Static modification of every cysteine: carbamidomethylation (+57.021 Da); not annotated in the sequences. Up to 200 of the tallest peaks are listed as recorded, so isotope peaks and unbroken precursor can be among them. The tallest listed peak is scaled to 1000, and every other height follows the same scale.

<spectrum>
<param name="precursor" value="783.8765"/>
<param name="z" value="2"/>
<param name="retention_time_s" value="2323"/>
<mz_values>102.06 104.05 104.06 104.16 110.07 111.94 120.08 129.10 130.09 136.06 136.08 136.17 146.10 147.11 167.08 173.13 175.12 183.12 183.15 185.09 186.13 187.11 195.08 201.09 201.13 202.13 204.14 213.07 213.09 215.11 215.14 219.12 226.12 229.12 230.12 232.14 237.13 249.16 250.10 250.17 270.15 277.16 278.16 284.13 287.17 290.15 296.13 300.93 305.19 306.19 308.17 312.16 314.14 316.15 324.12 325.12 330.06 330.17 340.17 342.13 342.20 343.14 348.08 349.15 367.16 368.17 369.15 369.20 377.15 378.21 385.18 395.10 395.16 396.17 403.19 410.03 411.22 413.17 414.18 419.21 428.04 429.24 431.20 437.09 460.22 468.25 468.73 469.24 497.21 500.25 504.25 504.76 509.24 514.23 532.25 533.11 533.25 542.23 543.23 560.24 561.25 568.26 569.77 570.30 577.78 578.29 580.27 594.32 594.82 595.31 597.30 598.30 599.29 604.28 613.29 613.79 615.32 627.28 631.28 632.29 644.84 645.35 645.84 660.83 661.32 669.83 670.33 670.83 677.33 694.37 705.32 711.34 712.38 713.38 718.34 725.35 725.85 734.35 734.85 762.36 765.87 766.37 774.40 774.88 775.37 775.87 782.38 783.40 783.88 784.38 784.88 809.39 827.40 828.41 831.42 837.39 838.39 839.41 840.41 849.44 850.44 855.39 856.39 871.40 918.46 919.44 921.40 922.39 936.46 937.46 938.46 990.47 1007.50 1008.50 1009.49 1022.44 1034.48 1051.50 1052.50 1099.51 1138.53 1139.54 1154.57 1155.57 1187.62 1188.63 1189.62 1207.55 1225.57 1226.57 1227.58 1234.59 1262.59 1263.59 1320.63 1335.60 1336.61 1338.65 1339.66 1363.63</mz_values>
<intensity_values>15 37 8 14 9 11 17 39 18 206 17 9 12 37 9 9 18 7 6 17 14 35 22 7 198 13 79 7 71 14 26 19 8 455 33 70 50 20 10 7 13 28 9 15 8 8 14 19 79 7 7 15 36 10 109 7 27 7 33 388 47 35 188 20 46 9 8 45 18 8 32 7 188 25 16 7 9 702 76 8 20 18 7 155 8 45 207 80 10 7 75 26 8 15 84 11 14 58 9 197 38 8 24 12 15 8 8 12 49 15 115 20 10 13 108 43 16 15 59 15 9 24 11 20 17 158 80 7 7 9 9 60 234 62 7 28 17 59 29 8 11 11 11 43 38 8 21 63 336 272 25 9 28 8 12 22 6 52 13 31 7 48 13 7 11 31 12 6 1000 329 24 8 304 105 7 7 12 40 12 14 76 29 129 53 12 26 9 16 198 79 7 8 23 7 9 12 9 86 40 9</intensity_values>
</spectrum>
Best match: [Delta:H(2)C(2)]-EGEAFAPGANPMHGR
Chance of being right: 0.85
Other possibilities: none in contention
Modifications: an acetaldehyde adduct on the N-terminus | Calculated mass: 1565.7045 Da | Bonds covered: 12 of 14 | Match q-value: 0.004
Peaks accounted for: 102.06 [immonium E]; 104.06 [immonium M]; 110.07 [immonium H]; 120.08 [immonium F]; 175.12 [y1]; 185.09 [a2]; 195.08 [b2-H2O]; 201.09 [EA internal]; 213.09 [b2]; 219.12 [AF internal]; 226.12 [APG internal]; 232.14 [y2]; 290.15 [AFA internal]; 314.14 [a3]; 324.12 [b3-H2O]; 325.12 [b3-H2O isotope]; 340.17 [PGAN internal]; 342.13 [b3]; 343.14 [b3 isotope]; 369.20 [y3]; 385.18 [a4]; 395.16 [b4-H2O]; 396.17 [b4-H2O isotope]; 413.17 [b4]; 414.18 [b4 isotope]; 460.22 [y9-NH3 2+]; 468.73 [y9 2+]; 469.24 [y9 2+ isotope]; 500.25 [y4]; 504.25 [y10 2+]; 504.76 [y10 2+ isotope]; 532.25 [a5]; 533.25 [a5 isotope]; 542.23 [b5-H2O]; 543.23 [b5-H2O isotope]; 560.24 [b5]; 561.25 [b5 isotope]; 568.26 [PGANPM internal]; 577.78 [y11 2+]; 578.29 [y11 2+ isotope]; 580.27 [y5-NH3]; 597.30 [y5]; 598.30 [y5 isotope]; 631.28 [b6]; 632.29 [b6 isotope]; 711.34 [y6]; 839.41 [y8]; 840.41 [y8 isotope]; 919.44 [y9-NH3]; 936.46 [y9]; 937.46 [y9 isotope]; 938.46 [y9 2nd isotope]; 990.47 [y10-NH3]; 1007.50 [y10]; 1008.50 [y10 isotope]; 1009.49 [y10 2nd isotope]; 1154.57 [y11]; 1155.57 [y11 isotope]; 1335.60 [b13]; 1336.61 [b13 isotope]

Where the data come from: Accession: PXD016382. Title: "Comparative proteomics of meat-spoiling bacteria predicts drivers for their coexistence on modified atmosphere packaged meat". Sample details: material: bacterial cells; medium: meat simulation medium; time: exponential growth phase. For digestion, trypsin was used. Which instrument and fragmentation? Q Exactive HF-X and HCD.